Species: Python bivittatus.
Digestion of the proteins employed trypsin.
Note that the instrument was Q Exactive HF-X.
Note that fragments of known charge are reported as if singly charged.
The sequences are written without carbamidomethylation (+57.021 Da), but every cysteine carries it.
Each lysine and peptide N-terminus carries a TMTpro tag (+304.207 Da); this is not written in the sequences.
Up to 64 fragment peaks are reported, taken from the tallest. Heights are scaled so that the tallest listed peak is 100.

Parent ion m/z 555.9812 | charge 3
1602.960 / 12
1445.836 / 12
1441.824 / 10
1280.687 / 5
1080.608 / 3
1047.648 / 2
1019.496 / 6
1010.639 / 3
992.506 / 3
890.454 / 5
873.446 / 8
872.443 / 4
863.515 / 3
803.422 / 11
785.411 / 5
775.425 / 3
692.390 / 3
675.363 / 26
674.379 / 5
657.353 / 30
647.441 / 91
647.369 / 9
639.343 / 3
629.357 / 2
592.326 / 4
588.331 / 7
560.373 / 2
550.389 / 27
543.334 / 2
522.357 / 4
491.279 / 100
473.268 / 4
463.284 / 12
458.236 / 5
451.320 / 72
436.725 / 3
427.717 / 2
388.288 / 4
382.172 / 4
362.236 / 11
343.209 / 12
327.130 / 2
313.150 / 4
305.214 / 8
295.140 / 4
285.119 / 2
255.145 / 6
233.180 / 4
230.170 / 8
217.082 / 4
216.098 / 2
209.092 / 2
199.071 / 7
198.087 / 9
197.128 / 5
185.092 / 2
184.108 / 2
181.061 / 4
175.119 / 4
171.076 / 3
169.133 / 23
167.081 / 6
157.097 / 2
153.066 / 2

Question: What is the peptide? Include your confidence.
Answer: {"GEPSQSEPVK": "99%"}

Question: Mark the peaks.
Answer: 157.097 internal PS-CO, 167.081 internal PS-H2O, 169.133 internal PV-CO, 185.092 internal PS, 197.128 internal PV, 198.087 internal SQ-H2O, 199.071 internal SE-H2O, 216.098 internal SQ, 217.082 internal SE, 295.140 internal PSQ-H2O, 305.214 whole tag, 313.150 internal PSQ, 362.236 b1, 451.320 y1, 463.284 a2, 473.268 b2-H2O, 491.279 b2, 550.389 y2, 588.331 b3, 647.369 a4, 647.441 y3, 657.353 b4-H2O, 675.363 b4, 775.425 a5, 785.411 b5-H2O, 803.422 b5, 863.515 y5, 872.443 b6-H2O, 890.454 b6, 1019.496 b7

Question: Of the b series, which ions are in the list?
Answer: b1, b2, b3, b4, b5, b6 and b7.

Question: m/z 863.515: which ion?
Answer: Ion y5 is the peak at m/z 863.515: the last 5 residues (SEPVK), charge 1+.

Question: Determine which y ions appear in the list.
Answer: y1, y2, y3 and y5.

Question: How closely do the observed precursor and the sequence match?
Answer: Since the calculated m/z is 555.9816, the error works out to -0.8 ppm.